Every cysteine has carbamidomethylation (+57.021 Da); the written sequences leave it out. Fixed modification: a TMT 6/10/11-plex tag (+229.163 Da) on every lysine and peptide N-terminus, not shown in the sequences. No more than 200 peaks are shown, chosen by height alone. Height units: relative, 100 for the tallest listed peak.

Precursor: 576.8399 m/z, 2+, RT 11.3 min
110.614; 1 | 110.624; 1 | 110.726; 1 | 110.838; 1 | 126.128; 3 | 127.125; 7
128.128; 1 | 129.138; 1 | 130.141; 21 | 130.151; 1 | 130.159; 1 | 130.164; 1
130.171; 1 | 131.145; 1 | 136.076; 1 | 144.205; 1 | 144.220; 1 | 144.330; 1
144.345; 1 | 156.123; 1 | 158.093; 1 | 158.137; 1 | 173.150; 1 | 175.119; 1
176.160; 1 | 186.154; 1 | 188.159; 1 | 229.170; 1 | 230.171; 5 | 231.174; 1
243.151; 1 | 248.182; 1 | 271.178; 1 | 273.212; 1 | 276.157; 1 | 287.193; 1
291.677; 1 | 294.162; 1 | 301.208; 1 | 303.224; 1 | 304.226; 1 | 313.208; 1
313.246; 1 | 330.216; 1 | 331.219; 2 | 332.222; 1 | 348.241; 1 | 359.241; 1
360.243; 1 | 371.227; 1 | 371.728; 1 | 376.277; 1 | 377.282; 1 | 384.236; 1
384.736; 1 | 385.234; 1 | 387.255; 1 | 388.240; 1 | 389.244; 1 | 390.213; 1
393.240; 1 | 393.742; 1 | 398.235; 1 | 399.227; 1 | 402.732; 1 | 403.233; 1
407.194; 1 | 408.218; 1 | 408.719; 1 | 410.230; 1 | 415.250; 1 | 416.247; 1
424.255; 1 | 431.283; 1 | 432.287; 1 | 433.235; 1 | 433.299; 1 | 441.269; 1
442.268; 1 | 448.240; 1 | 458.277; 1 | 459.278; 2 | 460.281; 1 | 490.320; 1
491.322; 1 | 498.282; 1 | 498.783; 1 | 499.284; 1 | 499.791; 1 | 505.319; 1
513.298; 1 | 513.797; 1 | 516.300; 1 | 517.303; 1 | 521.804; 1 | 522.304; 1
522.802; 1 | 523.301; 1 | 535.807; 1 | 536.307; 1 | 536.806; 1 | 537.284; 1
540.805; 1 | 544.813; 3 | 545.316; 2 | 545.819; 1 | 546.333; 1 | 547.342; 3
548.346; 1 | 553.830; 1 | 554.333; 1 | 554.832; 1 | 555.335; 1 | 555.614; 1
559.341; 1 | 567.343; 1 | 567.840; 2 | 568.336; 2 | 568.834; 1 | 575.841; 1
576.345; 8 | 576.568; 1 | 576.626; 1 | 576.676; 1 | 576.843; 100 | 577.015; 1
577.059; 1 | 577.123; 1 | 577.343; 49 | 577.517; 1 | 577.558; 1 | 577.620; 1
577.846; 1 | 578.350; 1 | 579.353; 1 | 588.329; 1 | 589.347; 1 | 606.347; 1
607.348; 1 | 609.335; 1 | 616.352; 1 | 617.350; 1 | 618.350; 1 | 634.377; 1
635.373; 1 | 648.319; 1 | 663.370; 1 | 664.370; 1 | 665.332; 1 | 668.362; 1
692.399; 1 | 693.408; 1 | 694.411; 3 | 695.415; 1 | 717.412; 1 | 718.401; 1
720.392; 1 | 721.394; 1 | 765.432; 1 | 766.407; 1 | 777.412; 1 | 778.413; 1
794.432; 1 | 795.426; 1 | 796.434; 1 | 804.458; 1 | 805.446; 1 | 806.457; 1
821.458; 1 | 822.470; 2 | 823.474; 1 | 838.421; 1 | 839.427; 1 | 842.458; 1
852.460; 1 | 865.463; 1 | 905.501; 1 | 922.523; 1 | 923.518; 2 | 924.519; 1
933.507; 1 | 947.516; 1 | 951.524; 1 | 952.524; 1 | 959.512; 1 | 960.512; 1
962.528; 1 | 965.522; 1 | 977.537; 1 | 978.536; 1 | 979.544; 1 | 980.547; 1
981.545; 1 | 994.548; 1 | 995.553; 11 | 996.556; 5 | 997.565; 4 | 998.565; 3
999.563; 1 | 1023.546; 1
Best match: TQFGGGK (0.90)
Modifications: only the fixed ones
Calculated mass: 1151.6705 Da
Mass error: -4.5 ppm
Protein match: 40S ribosomal protein S24 (CHLRE_10g456200v5, A8I0I1)
Order taken from the database: none
Identified fragments: reporter ion = 126.128 | reporter ion = 127.125 | reporter ion = 128.128 | reporter ion = 129.138 | reporter ion = 130.141 | reporter ion = 131.145 | cleaved tag = 230.171 | cleaved tag isotope = 231.174 | a1+ = 303.224 | a1+ isotope = 304.226 | b1+ = 331.219 | b1+ isotope = 332.222 | y1+ = 376.277 | y1+ isotope = 377.282 | a2+ = 431.283 | a2+ isotope = 432.287 | y2+ = 433.299 | b2-H2O+ = 441.269 | b2-H2O+ isotope = 442.268 | b2+ = 459.278 | b2+ isotope = 460.281 | y3+ = 490.320 | y3+ isotope = 491.322 | y4+ = 547.342 | y4+ isotope = 548.346 | precursor-H2O++ = 567.840 | precursor-H2O++ isotope = 568.336 | precursor-H2O++ 2nd isotope = 568.834 | precursor++ = 576.843 | b3+ = 606.347 | b3+ isotope = 607.348 | a4+ = 635.373 | b4+ = 663.370 | b4+ isotope = 664.370 | a5+ = 692.399 | y5+ = 694.411 | y5+ isotope = 695.415 | b5+ = 720.392 | b5+ isotope = 721.394 | b6+ = 777.412 | b6+ isotope = 778.413 | y6-NH3+ = 805.446 | y6+ = 822.470 | y6+ isotope = 823.474

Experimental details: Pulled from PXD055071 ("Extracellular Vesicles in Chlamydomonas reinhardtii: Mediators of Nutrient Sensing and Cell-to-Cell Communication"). The sample originates from Chlamydomonas reinhardtii. Sample conditions: material: extracellular vesicles from culture medium. Protease for the digest: trypsin. How were the spectra acquired? On Orbitrap Fusion, using HCD.